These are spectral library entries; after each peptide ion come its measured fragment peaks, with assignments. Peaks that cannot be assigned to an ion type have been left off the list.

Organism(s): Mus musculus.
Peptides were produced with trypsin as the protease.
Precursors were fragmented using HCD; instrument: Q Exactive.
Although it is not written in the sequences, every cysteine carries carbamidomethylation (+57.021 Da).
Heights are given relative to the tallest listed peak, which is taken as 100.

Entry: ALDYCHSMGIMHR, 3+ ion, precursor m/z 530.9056
110.072	76	Imm-H
133.043	14	Imm-C(cam)
136.076	72	Imm-Y
157.134	100	a(2)+
175.119	57	y(1)+
185.129	26	b(2)+
201.124	19	int. LD-CO
229.117	11	int. LD
443.219	21	y(3)+
475.725	10	y(8)-H2O++
484.733	20	y(8)++
564.745	20	y(9)++
613.327	16	y(5)+
646.276	18	y(10)++
703.791	46	y(11)++
744.364	11	y(6)+
760.327	12	y(12)++
831.398	37	y(7)+
968.464	15	y(8)+
Estimated confidence: 99%